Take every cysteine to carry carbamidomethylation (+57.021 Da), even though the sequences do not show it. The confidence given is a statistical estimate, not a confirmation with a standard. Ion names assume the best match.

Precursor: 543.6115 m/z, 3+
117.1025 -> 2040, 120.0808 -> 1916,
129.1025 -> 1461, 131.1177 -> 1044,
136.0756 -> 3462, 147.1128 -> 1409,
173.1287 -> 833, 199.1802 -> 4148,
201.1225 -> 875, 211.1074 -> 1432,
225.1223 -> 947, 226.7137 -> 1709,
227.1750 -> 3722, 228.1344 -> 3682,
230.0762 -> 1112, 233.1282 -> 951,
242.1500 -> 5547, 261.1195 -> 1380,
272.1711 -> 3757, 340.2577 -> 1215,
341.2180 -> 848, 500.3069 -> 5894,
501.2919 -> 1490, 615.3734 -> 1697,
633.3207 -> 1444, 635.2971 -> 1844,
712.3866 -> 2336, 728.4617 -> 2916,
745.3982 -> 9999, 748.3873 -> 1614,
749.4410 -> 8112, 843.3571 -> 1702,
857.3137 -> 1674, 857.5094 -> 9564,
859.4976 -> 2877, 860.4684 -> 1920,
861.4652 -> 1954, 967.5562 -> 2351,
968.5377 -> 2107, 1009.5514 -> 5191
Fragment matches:
y6+ 749.4410
y8+ 1009.5514
immonium Y 136.0756
b2+ 230.0762
Call: DNNYLPYPIHQVR
Match probability: 90%
Also possible: n/a
PTMs: none
Monoisotopic mass: 1627.8107 Da
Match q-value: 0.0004
Taxon: Homo sapiens
Neutral mass: 1627.813 Da

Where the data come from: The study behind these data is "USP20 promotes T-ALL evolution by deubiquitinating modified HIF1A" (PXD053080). Species sampled: Homo sapiens. The peptides come from proteins digested with trypsin. Run on Orbitrap Exploris 480. The software merged each recognised isotope cluster into one peak at charge 1.